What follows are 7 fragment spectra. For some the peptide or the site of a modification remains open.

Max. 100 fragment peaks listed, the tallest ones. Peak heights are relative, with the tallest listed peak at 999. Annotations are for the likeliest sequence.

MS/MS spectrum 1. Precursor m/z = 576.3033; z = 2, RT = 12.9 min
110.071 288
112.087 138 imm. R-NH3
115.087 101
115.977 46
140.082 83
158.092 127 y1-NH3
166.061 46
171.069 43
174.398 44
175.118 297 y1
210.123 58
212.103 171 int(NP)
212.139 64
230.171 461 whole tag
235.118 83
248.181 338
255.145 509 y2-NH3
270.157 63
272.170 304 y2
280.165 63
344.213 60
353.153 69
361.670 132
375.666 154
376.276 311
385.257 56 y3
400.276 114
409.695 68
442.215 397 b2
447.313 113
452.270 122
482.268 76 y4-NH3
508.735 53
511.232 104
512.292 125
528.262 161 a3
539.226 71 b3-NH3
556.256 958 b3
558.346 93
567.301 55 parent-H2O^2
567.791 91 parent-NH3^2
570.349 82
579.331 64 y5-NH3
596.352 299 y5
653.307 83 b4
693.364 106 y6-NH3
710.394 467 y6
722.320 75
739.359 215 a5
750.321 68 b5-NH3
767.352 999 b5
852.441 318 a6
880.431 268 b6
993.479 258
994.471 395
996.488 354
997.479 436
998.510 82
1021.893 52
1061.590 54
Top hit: [TMT6plex]-D[Dehydrated]DNPNLPR (45%) / [TMT6plex]-DD[Dehydrated]NPNLPR (45%)
Species: Homo sapiens | Observed mass: 1150.592 Da

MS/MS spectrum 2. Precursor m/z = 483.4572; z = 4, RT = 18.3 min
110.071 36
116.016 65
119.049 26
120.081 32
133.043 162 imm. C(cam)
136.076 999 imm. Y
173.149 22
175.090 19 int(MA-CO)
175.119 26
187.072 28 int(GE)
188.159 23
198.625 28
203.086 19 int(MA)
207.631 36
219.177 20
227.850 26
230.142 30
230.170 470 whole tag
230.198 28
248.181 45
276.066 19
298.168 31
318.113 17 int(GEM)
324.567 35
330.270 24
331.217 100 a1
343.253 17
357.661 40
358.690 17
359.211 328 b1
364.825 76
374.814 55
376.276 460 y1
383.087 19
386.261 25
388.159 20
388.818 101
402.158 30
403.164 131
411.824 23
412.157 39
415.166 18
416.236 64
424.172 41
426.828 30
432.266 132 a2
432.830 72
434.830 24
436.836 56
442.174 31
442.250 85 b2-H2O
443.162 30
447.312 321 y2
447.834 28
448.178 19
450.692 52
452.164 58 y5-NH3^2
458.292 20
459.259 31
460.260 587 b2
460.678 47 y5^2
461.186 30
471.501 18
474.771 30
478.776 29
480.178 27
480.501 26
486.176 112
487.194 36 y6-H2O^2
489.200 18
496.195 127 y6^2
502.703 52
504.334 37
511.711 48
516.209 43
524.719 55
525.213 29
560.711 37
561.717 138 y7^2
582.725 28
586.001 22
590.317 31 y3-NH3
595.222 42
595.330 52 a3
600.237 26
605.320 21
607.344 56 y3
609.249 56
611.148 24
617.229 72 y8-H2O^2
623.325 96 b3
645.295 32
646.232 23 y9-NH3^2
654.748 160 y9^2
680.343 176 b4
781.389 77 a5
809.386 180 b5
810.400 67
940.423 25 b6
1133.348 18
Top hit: [TMT6plex]-ETYGEMADC[Carbamidomethyl]C[Carbamidomethyl]AK[TMT6plex] plus a calcium ion in place of two protons (+37.947 Da), site not determined (90%)
Species: Homo sapiens | Observed mass: 1929.800 Da

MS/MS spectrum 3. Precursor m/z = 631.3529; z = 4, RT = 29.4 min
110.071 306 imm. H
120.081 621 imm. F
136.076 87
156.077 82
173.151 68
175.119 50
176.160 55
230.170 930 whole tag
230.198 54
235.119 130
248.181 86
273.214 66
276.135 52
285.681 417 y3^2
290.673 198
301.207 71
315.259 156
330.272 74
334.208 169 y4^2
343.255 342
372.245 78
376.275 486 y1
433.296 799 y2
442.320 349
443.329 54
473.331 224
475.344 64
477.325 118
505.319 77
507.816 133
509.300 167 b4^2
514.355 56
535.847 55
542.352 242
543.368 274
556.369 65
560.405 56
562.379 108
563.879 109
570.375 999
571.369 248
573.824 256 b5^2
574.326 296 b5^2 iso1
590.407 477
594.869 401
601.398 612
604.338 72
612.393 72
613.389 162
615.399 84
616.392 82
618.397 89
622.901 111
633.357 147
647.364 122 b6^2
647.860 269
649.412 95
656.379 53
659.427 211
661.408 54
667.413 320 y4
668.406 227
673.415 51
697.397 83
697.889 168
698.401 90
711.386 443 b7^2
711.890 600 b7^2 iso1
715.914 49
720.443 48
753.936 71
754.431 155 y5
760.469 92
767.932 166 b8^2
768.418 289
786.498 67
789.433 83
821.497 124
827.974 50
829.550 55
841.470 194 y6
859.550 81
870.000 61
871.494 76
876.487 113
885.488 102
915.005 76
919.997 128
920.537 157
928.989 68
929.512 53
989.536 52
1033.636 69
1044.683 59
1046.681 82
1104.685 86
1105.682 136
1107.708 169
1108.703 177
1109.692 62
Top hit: [TMT6plex]-DK[Succinyl]SK[TMT6plex]EFQLFSSPHGK[TMT6plex] (80%) / something else (20%)
Observed mass: 2521.382 Da

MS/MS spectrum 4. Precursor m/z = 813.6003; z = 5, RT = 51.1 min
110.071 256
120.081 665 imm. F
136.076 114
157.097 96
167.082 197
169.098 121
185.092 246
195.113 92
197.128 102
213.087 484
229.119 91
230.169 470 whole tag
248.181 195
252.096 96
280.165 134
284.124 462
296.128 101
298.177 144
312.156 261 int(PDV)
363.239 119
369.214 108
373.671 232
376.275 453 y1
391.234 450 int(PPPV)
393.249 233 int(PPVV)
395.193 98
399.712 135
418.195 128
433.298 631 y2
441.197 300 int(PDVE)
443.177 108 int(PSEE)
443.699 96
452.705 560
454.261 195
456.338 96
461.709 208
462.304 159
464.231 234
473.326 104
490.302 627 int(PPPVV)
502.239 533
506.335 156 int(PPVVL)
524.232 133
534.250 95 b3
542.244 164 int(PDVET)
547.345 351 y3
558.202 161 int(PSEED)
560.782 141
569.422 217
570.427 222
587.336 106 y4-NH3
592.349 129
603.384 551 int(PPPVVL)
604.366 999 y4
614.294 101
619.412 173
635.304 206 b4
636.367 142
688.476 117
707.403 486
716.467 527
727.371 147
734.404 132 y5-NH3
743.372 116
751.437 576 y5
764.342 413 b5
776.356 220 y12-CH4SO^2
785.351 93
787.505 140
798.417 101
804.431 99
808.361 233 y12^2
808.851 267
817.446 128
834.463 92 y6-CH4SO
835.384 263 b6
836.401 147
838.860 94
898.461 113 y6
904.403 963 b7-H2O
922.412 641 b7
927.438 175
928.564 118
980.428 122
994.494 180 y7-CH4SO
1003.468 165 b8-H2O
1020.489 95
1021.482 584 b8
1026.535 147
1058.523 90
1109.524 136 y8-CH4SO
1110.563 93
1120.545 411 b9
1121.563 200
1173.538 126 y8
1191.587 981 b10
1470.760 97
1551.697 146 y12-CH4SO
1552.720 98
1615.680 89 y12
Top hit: [TMT6plex]-C[Carbamidomethyl]SGTEASVVAPPPVVLLPDVETPSEEDC[Carbamidomethyl]M[Oxidation]FGNGK[TMT6plex] via the M+1 peak (90%)
Mods: a TMT 6/10/11-plex tag on the N-terminus, carbamidomethylation on C1, carbamidomethylation on C28, oxidation on M29 and a TMT 6/10/11-plex tag on K34 | Backbone bonds with an ion: 16 of 33 | Species: Homo sapiens | Observed mass: 4062.965 Da (M+1 peak)

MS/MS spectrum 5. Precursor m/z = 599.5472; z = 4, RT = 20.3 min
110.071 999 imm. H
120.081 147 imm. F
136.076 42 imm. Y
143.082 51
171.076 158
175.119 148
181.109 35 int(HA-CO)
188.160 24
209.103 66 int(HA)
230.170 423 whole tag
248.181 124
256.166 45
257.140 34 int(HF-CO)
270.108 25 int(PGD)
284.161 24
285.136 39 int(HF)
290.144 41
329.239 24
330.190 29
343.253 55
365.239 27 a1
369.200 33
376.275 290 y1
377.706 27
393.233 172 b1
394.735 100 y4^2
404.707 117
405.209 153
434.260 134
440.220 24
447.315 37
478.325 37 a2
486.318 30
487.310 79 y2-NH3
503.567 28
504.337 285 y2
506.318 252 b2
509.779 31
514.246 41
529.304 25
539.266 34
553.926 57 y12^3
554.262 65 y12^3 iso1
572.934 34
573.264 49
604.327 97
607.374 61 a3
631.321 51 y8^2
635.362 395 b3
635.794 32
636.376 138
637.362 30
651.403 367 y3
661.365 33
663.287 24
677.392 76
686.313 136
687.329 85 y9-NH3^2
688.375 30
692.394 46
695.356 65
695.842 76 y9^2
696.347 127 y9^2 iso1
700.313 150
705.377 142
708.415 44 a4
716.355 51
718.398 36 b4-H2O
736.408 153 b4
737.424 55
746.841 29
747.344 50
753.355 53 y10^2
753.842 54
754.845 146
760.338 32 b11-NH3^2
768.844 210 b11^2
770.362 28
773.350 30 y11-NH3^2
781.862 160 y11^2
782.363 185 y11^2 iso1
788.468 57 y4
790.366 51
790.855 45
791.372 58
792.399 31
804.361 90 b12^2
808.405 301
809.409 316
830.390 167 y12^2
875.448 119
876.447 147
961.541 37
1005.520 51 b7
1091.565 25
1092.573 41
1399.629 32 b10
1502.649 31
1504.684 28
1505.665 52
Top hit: [TMT6plex]-YLETPGDENEHAHFQK[TMT6plex] with a sodium ion in place of a proton (+21.982 Da); the site is not settled (90%)
Species: Homo sapiens | Observed mass: 2394.160 Da

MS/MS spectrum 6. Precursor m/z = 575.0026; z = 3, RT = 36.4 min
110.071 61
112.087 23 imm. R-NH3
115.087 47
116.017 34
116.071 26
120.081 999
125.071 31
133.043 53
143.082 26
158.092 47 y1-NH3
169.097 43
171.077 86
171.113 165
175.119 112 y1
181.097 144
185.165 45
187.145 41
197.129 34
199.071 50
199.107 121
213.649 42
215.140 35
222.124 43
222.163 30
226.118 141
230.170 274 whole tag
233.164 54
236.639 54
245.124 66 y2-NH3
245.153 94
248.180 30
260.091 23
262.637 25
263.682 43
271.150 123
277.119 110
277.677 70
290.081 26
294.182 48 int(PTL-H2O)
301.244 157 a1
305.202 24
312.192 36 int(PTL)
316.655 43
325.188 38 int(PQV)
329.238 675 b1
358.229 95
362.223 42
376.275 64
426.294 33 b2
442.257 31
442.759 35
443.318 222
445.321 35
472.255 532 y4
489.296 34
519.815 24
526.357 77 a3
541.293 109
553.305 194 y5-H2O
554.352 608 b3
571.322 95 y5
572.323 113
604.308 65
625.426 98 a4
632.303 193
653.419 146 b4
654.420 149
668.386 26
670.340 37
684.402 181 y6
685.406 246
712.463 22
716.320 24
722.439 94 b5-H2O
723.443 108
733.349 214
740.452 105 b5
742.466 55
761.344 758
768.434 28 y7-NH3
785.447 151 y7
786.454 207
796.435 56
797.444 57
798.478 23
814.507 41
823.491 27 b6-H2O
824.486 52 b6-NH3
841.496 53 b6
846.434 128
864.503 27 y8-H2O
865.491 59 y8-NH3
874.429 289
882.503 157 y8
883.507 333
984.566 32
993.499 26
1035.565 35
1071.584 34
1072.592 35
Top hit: [TMT6plex]-VPQVSTPTLVE[Dehydrated]VSR (80%) / [TMT6plex]-VPQVSTPTLVEVS[Dehydrated]R (5%)
Observed mass: 1721.986 Da

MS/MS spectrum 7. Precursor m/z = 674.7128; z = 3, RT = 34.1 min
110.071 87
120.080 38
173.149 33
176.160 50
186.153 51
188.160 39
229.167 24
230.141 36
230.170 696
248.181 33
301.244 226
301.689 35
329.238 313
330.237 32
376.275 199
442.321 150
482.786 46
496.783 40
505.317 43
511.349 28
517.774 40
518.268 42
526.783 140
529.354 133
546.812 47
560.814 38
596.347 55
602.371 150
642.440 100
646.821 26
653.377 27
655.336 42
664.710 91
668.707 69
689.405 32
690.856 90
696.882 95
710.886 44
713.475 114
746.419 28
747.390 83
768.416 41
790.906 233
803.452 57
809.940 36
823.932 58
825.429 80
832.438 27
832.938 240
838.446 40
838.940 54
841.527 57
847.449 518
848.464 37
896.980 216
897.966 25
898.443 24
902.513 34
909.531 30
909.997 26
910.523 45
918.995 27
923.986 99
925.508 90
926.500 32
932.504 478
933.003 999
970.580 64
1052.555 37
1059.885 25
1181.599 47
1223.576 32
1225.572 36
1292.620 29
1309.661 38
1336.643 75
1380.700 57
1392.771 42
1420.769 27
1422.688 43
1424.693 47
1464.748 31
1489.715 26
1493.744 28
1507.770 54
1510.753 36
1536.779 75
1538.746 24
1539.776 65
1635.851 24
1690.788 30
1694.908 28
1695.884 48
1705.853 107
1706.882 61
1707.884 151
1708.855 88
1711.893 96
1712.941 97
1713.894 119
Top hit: unidentified
Observed mass: 2021.117 Da

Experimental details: Organism: Homo sapiens. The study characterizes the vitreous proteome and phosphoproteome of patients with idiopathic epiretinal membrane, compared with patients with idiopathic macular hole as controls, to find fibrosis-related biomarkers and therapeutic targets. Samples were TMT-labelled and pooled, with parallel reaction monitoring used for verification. Sample conditions: material: vitreous humor. Digestion of the proteins employed trypsin. Instrument: Orbitrap Exploris 480; fragmentation: HCD.